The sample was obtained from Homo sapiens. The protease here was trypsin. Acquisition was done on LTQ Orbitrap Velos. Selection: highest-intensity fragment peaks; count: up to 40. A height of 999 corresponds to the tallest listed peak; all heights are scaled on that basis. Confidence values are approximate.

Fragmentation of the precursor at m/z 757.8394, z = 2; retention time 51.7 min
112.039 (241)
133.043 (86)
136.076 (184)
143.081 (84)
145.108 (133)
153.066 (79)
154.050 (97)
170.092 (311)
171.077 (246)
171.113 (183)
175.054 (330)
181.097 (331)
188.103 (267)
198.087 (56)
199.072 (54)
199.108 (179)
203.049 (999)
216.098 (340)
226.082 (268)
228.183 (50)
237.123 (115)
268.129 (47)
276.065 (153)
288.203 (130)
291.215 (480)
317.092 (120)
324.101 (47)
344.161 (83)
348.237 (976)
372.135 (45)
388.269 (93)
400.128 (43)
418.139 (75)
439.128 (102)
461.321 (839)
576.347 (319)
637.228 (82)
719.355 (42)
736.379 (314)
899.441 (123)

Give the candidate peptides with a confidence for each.
(+42.01)-C(+57.02)NTPTYC(+57.02)DLGK(+144.10)
Confidence: 99%

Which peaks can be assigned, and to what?
133.04 immonium C(cam); 136.08 immonium Y; 171.11 LG internal; 175.05 a1; 181.10 TP-H2O internal; 188.10 NT-CO internal; 198.09 NT-H2O internal; 199.11 TP internal; 203.05 b1; 216.10 NT internal; 276.07 C(+57.02)D internal; 291.22 y1; 317.09 b2; 324.10 YC(+57.02) internal; 348.24 y2; 400.13 b3-H2O; 418.14 b3; 439.13 YC(+57.02)D internal; 461.32 y3; 576.35 y4; 637.23 PTYC(+57.02)D internal; 719.36 y5-NH3; 736.38 y5; 899.44 y6

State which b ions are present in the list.
b1, b2 and b3.

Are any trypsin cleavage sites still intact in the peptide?
Zero missed sites.

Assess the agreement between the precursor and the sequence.
Since the calculated m/z is 757.8404, the error works out to -1.4 ppm.